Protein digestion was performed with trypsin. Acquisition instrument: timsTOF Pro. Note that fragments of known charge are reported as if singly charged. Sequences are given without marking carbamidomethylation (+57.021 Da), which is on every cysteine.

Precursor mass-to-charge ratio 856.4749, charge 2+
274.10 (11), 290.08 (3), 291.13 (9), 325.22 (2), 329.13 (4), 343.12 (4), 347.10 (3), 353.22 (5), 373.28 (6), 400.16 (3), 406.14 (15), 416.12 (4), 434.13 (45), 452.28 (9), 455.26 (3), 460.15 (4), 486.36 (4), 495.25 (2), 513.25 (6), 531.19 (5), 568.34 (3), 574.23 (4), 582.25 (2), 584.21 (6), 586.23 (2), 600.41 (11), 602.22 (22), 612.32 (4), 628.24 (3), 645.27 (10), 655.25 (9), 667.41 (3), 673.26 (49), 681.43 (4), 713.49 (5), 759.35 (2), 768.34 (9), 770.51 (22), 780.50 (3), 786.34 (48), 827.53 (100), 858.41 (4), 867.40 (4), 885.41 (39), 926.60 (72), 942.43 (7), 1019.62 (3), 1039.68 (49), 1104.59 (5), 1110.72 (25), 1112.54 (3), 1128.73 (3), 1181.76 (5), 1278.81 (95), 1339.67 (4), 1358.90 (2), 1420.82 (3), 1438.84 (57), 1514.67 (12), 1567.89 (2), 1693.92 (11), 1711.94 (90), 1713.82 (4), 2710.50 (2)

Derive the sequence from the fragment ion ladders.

The precursor ion at m/z 856.4749 carries charge 2+, so its neutral mass is 1710.935 Da.

From the C-terminus, the y series, with water plus one proton (19.018) as its origin:
y? 373.28: +354.26 = an unresolved gap
y? 486.36: +113.08 = L/I
y? 600.41: +114.05 = N
y? 713.49: +113.08 = L/I
y? 770.51: +57.02 = G
y? 827.53: +57.02 = G
y? 926.60: +99.07 = V
y? 1039.68: +113.08 = L/I
y? 1110.72: +71.04 = A
y? 1181.76: +71.04 = A
y? 1278.81: +97.05 = P
y? 1438.84: +160.03 = C(+57.02)
y? 1567.89: +129.05 = E
What remains between the final y ion and the whole peptide (MH+)? 144.05 = a gap, perhaps G + S

Reading from the N-terminal end, the b series starts at a proton (1.007):
b? 274.10: +273.09 = a gap, perhaps S + W
b? 434.13: +160.03 = C(+57.02)
b? 531.19: +97.06 = P
b? 602.22: +71.03 = A
b? 673.26: +71.04 = A
b? 786.34: +113.08 = L/I
b? 885.41: +99.07 = V
b? 942.43: +57.02 = G
b? 1112.54: +170.11 = a gap, perhaps A + V, or G + L/I
b? 1339.67: +227.13 = a gap, perhaps A + R, or L/I + N, or Q + V
Interval from the last b ion to the full peptide (MH+ less H2O): 354.26 = an unresolved gap

Result: [144.05 Da]ECPAALVGGLNL[354.26 Da], incomplete where a mass is shown. L stands for leucine or isoleucine, which have the same mass.

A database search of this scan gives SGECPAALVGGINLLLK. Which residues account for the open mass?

SG accounts for the 144.05 gap (calc. 144.053).
LLK accounts for the 354.26 gap (calc. 354.263).
The whole peptide comes to 1710.934 Da, against 1710.935 measured.

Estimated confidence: 0.99
Fragment matches:
y8	827.53
y13	1278.81
precursor	1711.94
y9	926.60
y14	1438.84
y10	1039.68
b7	673.26
b8	786.34
b4	434.13
b9	885.41
y11	1110.72
y7	770.51
b6	602.22
a4	406.14
b3	274.10
y5	600.41
a7	645.27
b7-H2O	655.25
b8-H2O	768.34
internal-PAALV	452.28
b10	942.43
y3	373.28
b6-H2O	584.21
internal-PAAL	353.22
b5	531.19
y6	713.49
y12	1181.76
b9-H2O	867.40
a6	574.23
y4	486.36
b4-H2O	416.12
internal-CPA	329.13
b14	1339.67
internal-EC	290.08
internal-GEC	347.10
internal-CPAA	400.16
b12	1112.54
y15	1567.89